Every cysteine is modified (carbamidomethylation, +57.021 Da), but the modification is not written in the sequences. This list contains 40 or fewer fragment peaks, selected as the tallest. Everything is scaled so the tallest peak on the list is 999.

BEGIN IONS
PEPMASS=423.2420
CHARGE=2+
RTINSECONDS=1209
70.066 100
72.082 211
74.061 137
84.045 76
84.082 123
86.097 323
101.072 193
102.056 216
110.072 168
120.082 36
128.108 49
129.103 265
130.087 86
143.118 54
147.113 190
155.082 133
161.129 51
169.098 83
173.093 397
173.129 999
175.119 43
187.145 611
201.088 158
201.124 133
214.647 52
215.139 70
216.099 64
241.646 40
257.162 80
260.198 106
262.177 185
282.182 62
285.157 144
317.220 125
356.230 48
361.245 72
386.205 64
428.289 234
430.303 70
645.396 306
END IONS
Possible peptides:
- AETNLGLK (secure)
Modified residues: none; Theoretical neutral mass: 844.4654 Da; Share of listed intensity explained: 42%; Cleavages seen: 5 of 7; Residues whose order the peaks leave open: A1-E2, T3-N4
Fragment annotation:
173.093 a2
86.097 imm. L/I
645.396 y6
129.103 y1-H2O
102.056 imm. E
147.113 y1
201.088 b2
285.157 int. NLG
74.061 imm. T
317.220 y3
84.082 imm. K-NH3
260.198 y2
130.087 y1-NH3
84.045 imm. E-H2O
430.303 y4
386.205 int. TNLG

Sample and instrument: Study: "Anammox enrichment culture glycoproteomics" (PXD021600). Organisms in this study: Candidatus Kuenenia stuttgartensis and Candidatus Brocadia sapporoensis. Experimental condition: material: enrichment culture biomass. Digestion protease: trypsin. Spectra from Q Exactive, fragmentation method HCD.